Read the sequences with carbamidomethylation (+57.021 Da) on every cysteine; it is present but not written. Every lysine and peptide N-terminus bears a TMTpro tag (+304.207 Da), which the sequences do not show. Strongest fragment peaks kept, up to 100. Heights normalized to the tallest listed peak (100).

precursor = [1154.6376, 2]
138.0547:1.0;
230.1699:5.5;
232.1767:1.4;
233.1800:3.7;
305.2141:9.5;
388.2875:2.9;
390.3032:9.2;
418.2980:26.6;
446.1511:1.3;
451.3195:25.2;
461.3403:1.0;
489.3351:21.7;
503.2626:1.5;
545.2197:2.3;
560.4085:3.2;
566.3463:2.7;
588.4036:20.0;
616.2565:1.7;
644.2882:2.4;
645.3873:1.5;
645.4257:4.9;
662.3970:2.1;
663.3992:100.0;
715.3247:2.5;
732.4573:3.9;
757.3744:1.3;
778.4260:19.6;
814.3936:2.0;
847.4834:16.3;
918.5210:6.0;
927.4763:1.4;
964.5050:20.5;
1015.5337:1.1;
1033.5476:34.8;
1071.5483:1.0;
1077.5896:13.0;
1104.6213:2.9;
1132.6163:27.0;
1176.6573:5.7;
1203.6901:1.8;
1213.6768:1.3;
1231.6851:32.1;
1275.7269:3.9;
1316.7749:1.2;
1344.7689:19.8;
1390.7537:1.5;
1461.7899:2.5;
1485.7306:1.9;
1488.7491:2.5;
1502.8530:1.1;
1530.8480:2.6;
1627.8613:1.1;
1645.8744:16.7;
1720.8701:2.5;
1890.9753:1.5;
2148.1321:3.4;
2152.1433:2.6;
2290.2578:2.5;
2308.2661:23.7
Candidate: IAVGSDADVVIWDPDK (prob. 99%)
Calculated mass: 2307.2608 Da
Precursor mass error: -0.0 ppm
Intensity explained: 91%
Backbone bonds with an ion: 15 of 15
Source protein: Dihydropyrimidinase-related protein 1 (Crmp1, Q62950)
Residues: 401-416
Organism: Rattus norvegicus
Measured neutral mass: 2307.261 Da
Peak labels:
* 305.21 = tag ion
* 390.30 = a1
* 418.30 = b1
* 451.32 = y1
* 461.34 = a2
* 489.34 = b2
* 560.41 = a3
* 566.35 = y2
* 588.40 = b3
* 645.39 = y3-H2O
* 645.43 = b4
* 663.40 = y3
* 732.46 = b5
* 778.43 = y4
* 847.48 = b6
* 918.52 = b7
* 964.51 = y5
* 1015.53 = b8-H2O
* 1033.55 = b8
* 1077.59 = y6
* 1104.62 = a9
* 1132.62 = b9
* 1176.66 = y7
* 1203.69 = a10
* 1213.68 = b10-H2O
* 1231.69 = b10
* 1275.73 = y8
* 1316.77 = a11
* 1344.77 = b11
* 1390.75 = y9
* 1461.79 = y10
* 1502.85 = a12
* 1530.85 = b12
* 1627.86 = b13-H2O
* 1645.87 = b13
* 1720.87 = y13
* 1890.98 = y15
* 2308.27 = parent

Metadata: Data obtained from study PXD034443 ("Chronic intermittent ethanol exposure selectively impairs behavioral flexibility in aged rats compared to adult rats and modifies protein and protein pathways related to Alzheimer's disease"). The sample was obtained from Rattus norvegicus. Experimental condition: material: hippocampus; time: aged (70 weeks old at start); tmt mix: ethanol gavage and water gavage rats; fraction: 23. The enzyme used for digestion was trypsin. The experiment used Q Exactive HF as its mass spectrometer.